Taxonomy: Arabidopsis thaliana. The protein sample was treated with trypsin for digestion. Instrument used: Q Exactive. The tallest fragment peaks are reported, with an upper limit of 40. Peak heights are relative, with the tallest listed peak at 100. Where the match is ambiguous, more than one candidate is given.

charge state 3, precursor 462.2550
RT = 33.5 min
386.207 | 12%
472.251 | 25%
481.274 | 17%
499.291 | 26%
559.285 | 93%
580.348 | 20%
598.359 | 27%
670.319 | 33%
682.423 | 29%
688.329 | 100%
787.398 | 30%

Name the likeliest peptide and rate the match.
TQVGLVVESAEPR, confident

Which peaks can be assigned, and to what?
b4+ 386.207; y4+ 472.251; b5-H2O+ 481.274; b5+ 499.291; y5+ 559.285; b6-H2O+ 580.348; b6+ 598.359; y6-H2O+ 670.319; y6+ 688.329; y7+ 787.398

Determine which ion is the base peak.
Ion: y6+. m/z: 688.329. Corresponds to the last 6 residues (ESAEPR), charge 1+.